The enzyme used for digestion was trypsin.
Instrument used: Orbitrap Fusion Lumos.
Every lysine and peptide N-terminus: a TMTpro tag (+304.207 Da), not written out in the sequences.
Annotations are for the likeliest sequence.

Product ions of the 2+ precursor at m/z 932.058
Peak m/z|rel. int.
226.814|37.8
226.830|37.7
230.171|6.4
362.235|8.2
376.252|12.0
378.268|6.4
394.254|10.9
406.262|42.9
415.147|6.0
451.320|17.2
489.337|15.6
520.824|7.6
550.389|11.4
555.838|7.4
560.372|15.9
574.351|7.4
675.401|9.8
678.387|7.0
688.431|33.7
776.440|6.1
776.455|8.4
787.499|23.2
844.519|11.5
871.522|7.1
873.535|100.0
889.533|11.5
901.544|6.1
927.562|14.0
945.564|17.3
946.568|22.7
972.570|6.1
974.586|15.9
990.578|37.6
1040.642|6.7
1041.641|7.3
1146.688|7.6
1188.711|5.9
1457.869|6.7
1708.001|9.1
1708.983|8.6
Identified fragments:
378.268: a1
406.262: b1
451.320: y1
550.389: y2
574.351: b3
675.401: b4
776.455: b5
871.522: b6-H2O
873.535: y5
889.533: b6
972.570: b7-H2O
974.586: y6
990.578: b7
1188.711: y8
1457.869: y11
Best hit: TPATTLTPPEVK
Confidence: 99%
Molecular formula: C72[13C]14H145N15[15N]4O25
Calculated mass: 1862.1010 Da
Intensity explained: 46%
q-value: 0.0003
Measured neutral mass: 1862.101 Da